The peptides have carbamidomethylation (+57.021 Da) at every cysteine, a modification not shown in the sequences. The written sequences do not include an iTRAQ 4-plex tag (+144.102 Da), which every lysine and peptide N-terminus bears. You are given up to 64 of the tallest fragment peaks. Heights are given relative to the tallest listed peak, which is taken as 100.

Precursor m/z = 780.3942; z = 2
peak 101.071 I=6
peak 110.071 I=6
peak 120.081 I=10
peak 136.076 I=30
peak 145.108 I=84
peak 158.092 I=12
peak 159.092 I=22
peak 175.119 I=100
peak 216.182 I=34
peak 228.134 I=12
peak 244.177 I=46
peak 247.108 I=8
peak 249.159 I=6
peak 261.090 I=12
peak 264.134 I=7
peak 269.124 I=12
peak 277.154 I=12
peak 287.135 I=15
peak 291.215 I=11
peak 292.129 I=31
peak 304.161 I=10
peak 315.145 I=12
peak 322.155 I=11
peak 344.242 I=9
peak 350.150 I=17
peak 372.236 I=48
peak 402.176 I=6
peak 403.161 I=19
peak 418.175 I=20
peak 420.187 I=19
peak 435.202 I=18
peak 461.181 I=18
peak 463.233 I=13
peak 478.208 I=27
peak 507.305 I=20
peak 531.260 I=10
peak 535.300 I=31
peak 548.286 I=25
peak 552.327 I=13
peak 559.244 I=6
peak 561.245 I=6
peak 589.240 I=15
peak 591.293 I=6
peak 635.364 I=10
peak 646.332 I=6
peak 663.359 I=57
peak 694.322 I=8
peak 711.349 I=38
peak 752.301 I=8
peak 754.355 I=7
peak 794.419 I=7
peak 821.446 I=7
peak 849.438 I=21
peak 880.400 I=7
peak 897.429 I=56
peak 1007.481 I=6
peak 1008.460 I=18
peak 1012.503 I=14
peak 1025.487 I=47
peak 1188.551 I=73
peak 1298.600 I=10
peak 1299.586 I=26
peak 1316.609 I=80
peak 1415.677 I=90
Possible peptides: {"VQYQWYLMER": "firm, 99%"}
Mods: only the fixed ones; Calculated monoisotopic mass: 1558.7724 Da; Error: +0.9 ppm; Protein match: NADH dehydrogenase [ubiquinone] 1 alpha subcomplex subunit 1 (Ndufa1, O35683); Position in protein: 41-50; Observed mass: 1558.774 Da; Residues whose order the peaks leave open: none
Fragment matches: {"175.12": "y1", "304.16": "y2", "435.20": "y3", "548.29": "y4", "711.35": "y5", "897.43": "y6", "1025.49": "y7", "1188.55": "y8", "1316.61": "y9", "244.18": "b1", "372.24": "b2", "535.30": "b3", "663.36": "b4", "849.44": "b5", "1012.50": "b6", "158.09": "y1-NH3", "287.14": "y2-NH3", "418.18": "y3-NH3", "531.26": "y4-NH3", "694.32": "y5-NH3", "880.40": "y6-NH3", "1007.48": "y7-H2O", "1008.46": "y7-NH3", "1298.60": "y9-H2O", "1299.59": "y9-NH3", "646.33": "b4-NH3", "216.18": "a1", "344.24": "a2", "507.31": "a3", "635.36": "a4", "821.45": "a5", "249.16": "internal-YL-CO", "261.09": "internal-ME", "264.13": "internal-QY-CO", "277.15": "internal-YL", "292.13": "internal-QY", "315.15": "internal-QW", "322.16": "internal-WY-CO", "350.15": "internal-WY", "420.19": "internal-QYQ", "463.23": "internal-WYL", "478.21": "internal-YQW", "591.29": "internal-QWYL", "101.07": "Imm-Q", "136.08": "Imm-Y", "159.09": "Imm-W", "145.11": "cleaved tag"}

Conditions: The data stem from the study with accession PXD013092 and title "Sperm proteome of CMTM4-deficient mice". The sample was obtained from Mus musculus. Proteins were cut into peptides with trypsin. The spectra were recorded on Q Exactive.